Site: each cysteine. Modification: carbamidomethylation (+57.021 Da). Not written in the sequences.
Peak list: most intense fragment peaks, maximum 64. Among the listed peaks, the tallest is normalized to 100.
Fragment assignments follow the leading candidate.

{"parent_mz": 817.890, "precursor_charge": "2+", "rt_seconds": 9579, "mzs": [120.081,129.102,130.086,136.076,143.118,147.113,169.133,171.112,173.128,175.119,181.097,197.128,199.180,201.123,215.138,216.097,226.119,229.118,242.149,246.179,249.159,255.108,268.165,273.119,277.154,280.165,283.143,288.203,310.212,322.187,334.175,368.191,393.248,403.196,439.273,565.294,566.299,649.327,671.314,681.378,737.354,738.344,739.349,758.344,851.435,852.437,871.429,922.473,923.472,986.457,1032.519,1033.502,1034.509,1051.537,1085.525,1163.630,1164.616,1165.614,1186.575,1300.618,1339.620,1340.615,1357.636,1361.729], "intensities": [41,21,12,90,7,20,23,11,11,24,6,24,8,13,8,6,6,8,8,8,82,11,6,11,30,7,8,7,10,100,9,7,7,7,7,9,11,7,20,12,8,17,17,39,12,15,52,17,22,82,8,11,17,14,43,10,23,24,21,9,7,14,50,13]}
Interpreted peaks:
  322.187 y2
  136.076 imm. Y
  986.457 y8
  249.159 a2
  871.429 y7
  1357.636 y12
  1085.525 y9
  120.081 imm. F
  758.344 y6
  277.154 b2
  175.119 y1
  1186.575 y10
  671.314 y5
  1340.615 y12-NH3
  201.123 int TV
  171.112 int LG
  273.119 int GNT
  255.108 int GNT-H2O
  173.128 int TV-CO
  334.175 b3
  1300.618 y11
  229.118 int DL
  1339.620 y12-H2O
  143.118 int LG-CO
  216.097 int NT
Sequences that fit:
1. YLGNTVDLSSFDFR via the M+1 peak	highly likely
Modifications: none
Formula: C74H108N18O24
Theoretical neutral mass: 1632.7784 Da
Intensity explained: 62%
Protein: Methyl-CpG-binding domain protein 2 (MBD2, Q9UBB5)
Protein positions: 196-209
Neutral mass: 1633.765 Da (M+1 peak)

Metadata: Species of origin: Homo sapiens. Sample details: run type: fraction series; strain: HEK293; material: cells; dose: 250 µg peptide; fraction: 02. The protein sample was treated with trypsin for digestion. How were the ions fragmented? By HCD.